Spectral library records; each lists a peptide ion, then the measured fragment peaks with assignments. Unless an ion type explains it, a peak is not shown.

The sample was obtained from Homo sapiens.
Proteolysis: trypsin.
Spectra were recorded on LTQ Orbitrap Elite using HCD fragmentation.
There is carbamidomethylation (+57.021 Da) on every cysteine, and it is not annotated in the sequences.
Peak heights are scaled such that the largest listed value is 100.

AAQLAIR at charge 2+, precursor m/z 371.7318
143.081 29 b2
157.108 3 y1-18
158.092 10 y1-17
175.119 65 y1
271.139 16 b3
271.175 11 y2-17
288.202 22 y2
313.186 9 int AQL
342.214 4 y3-17
359.239 82 y3
472.323 100 y4
583.356 38 y5-17
600.383 73 y5
671.418 13 y6
Confidence: confident, 99%

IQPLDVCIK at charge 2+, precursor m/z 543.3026
129.102 11 y1-18
147.112 15 y1
225.123 20 b2-17
242.149 32 b2
260.195 4 y2
326.170 42 int PLD
375.131 13 int DVC
420.226 34 y3
422.733 12 y7^2
425.237 21 int PLDV
519.296 29 y4
585.266 28 int PLDVC
634.318 33 y5
747.404 25 y6
844.458 100 y7
Confidence: confident, 99%